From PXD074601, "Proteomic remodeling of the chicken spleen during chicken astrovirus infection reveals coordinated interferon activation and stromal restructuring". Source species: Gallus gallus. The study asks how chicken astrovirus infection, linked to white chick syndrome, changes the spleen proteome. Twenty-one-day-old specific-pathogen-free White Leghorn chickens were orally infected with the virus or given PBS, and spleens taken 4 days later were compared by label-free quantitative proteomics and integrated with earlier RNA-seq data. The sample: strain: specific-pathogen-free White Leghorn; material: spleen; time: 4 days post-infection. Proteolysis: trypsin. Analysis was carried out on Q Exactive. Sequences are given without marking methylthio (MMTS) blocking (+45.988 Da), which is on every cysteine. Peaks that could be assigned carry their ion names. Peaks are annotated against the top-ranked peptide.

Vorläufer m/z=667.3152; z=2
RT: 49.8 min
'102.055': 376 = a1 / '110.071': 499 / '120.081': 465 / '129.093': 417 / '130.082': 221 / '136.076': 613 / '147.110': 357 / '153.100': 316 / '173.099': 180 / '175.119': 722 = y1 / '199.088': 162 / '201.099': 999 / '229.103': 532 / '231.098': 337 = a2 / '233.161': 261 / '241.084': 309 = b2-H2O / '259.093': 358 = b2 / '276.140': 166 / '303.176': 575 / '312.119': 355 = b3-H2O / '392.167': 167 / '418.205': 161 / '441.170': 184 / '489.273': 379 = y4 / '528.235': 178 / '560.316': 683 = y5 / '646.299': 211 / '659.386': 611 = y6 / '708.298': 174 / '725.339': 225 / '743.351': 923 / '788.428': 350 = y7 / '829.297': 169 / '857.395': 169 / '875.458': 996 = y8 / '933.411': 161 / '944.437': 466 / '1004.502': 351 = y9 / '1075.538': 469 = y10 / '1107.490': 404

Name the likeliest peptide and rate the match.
{"EEAESEVASLNR": "99%"}

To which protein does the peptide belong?
Alpha tropomyosin of brain (alpha-fTM, Q91005), residues 43 to 54 (not unique: other genes encoding it, 1).